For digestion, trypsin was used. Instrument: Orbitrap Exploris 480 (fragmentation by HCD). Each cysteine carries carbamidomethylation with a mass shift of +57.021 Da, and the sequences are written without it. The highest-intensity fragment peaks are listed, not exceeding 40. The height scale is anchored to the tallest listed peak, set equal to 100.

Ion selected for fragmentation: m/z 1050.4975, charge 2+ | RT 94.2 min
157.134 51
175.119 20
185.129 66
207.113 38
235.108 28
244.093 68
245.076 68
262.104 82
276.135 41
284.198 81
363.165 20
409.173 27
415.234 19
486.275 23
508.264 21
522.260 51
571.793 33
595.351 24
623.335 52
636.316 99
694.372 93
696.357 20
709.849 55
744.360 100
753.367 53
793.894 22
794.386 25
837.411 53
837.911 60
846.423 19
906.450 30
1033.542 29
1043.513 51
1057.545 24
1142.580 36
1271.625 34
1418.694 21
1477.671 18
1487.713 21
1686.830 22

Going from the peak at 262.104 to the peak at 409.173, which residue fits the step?
Gap: 147.069 | Match: phenylalanine (F) | Residue mass: 147.068

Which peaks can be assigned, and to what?
262.10 y2, 409.17 y3, 1477.67 y13, 185.13 b2, 284.20 b3, 415.23 b4, 486.28 b5, 623.34 b6, 694.37 b7, 906.45 b9, 1043.51 b10, 522.26 b10^2, 1142.58 b11, 571.79 b11^2, 1271.63 b12, 636.32 b12^2, 1418.69 b13, 709.85 b13^2, 753.37 b14^2, 846.42 b16^2, 244.09 y2-H2O, 245.08 y2-NH3, 1487.71 b14-H2O, 744.36 b14-H2O^2, 793.89 b15-H2O^2, 837.41 b16-H2O^2, 157.13 a2, 207.11 int. FS-CO, 235.11 int. FS, 276.14 int. FQ, 363.17 int. SFQ, 837.91 b16-H2O^2+i

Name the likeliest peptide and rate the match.
1. AIVMAHAPDHVEFSVSFQD (99%)

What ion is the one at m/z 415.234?
For m/z 415.234, the assignment is b4: the first 4 residues (AIVM), charge 1+.